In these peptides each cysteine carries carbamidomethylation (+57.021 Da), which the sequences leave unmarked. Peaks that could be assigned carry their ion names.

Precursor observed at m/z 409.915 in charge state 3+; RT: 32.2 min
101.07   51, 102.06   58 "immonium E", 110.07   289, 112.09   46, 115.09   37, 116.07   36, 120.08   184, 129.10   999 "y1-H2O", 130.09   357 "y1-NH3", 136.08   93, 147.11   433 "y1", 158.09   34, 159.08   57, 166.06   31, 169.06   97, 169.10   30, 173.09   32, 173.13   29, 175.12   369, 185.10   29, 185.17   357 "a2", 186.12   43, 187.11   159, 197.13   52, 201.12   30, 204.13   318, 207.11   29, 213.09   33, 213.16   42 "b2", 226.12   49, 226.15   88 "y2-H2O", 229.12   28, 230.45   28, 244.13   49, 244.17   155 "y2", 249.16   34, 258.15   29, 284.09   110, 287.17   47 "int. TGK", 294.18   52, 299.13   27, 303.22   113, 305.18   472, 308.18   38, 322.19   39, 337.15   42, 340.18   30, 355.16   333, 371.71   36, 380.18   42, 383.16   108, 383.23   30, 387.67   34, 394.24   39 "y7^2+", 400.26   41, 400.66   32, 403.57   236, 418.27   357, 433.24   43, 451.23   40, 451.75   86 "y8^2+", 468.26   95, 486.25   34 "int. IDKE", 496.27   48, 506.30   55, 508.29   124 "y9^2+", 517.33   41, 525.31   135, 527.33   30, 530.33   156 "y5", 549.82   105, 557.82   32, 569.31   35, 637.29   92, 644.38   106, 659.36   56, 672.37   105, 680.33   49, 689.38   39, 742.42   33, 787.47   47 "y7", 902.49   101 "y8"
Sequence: LVIDKETGKPK (confident, 99%)
Intensity explained: 36%; Cleavages seen: 6 of 10; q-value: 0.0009; Order not shown by the fragments: L1-V2, K5-E6, T7-K9

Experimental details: The proteins were cleaved with trypsin. MS/MS acquired on Q Exactive.